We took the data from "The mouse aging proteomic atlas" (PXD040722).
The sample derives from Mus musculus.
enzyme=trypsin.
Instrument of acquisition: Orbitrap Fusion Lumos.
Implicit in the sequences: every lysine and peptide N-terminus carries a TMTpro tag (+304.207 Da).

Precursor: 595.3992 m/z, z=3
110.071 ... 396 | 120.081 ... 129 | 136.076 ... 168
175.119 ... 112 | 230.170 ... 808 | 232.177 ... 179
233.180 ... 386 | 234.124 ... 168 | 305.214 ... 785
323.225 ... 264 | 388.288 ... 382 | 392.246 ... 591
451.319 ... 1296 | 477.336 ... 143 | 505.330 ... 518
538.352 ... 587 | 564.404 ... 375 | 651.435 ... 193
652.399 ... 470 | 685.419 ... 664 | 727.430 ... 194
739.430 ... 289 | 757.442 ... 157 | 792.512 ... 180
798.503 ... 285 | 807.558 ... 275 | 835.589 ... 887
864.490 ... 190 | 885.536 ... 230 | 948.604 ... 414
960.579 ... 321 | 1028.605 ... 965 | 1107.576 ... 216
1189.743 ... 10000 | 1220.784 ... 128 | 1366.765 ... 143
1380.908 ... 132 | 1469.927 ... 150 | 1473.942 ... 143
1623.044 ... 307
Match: VKPSISIK, probability 90%
Modifications: only the fixed ones | Chemical formula: C64[13C]21H149N13[15N]6O20 | Error: +0.3 ppm | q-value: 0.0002 | Protein: Nuclear valosin-containing protein-like (Nvl, Q9DBY8) | Protein positions: 834-841 | Species: Mus musculus | Neutral mass: 1783.176 Da | Order not shown by the fragments: P3-I5
Explained peaks: 305.214 -> whole tag, 451.319 -> y1, 564.404 -> y2, 651.435 -> y3, 948.604 -> y6, 1220.784 -> b6, 1380.908 -> y7